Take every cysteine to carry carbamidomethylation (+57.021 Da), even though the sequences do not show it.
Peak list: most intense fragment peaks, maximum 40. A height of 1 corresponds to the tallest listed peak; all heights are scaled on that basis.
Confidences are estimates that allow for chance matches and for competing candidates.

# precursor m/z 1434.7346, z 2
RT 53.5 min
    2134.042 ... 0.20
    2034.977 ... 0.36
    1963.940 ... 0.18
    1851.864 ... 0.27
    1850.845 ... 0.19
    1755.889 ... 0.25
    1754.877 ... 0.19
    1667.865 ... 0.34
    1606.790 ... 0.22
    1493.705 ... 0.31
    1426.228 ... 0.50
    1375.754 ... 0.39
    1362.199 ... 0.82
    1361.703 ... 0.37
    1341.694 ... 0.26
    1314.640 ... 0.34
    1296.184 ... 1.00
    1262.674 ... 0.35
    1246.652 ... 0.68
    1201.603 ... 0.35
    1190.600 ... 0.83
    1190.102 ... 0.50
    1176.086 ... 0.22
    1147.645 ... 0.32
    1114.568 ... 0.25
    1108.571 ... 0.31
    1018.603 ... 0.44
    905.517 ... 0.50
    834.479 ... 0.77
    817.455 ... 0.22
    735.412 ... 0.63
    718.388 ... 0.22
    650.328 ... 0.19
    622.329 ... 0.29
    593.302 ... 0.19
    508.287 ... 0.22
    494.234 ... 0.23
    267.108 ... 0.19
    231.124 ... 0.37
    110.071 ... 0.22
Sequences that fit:
1. IKHENIVALEDIYESPNHLYLVMQ | 0.99
Mods: none; Calculated monoisotopic mass: 2867.4528 Da; Bonds covered: 16 of 23; Protein's organism: Homo sapiens; Observed mass: 2867.455 Da
Annotated peaks: 110.071 imm(H), 267.108 int(HE), 494.234 int(HENI), 508.287 b4, 622.329 b5, 718.388 b6-NH3, 735.412 b6, 817.455 b7-NH3, 834.479 b7, 905.517 b8, 1018.603 b9, 1108.571 b19++, 1114.568 y9, 1147.645 b10, 1190.102 b20++, 1190.600 b20++ isotope, 1201.603 y10, 1246.652 b21++, 1262.674 b11, 1296.184 b22++, 1361.703 b23++, 1362.199 b23++ isotope, 1375.754 b12, 1426.228 p-NH3++, 1493.705 y12, 1606.790 y13, 1667.865 b14, 1754.877 b15, 1755.889 b15 isotope, 1850.845 y15, 1851.864 y15 isotope, 1963.940 y16, 2034.977 y17, 2134.042 y18

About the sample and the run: Organism of origin: Homo sapiens. Fragmentation was done with HCD.